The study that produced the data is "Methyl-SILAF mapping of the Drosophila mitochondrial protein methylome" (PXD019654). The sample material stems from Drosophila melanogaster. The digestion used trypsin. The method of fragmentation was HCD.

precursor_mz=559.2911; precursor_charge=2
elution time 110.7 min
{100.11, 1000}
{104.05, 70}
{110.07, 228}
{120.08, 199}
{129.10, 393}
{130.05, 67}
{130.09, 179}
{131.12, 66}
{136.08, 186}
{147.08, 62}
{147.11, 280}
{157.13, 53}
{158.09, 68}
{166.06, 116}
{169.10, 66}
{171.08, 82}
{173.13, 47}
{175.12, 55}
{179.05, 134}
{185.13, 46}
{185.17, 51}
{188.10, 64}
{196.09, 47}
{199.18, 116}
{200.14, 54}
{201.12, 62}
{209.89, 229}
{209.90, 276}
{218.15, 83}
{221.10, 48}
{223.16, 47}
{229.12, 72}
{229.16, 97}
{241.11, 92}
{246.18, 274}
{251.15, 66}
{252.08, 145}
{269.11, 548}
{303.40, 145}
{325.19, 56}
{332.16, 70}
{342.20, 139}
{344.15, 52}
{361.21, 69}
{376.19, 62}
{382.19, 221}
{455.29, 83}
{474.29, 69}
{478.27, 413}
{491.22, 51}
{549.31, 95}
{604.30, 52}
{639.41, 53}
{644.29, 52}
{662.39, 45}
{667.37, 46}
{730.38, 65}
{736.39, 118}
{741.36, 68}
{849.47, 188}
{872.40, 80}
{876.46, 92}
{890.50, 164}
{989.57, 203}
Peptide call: MHLFDIDVK - secure, 99%
Mods: none; Monoisotopic mass: 1116.5638 Da; Precursor mass error: +3.5 ppm; Explained intensity: 39%; Backbone bonds with an ion: 6 of 8; Residues the ladder does not order: M1-H2, F4-D5
Fragment annotation:
- 104.05: imm(M)
- 110.07: imm(H)
- 120.08: imm(F)
- 129.10: y1-H2O+
- 130.09: y1-NH3+
- 147.11: y1+
- 229.16: y2-NH3+
- 241.11: a2+
- 246.18: y2+
- 269.11: b2+
- 344.15: int. DID
- 361.21: y3+
- 376.19: int. LFD
- 382.19: b3+
- 474.29: y4+
- 491.22: int. FDID
- 644.29: b5+
- 736.39: y6+
- 849.47: y7+
- 872.40: b7+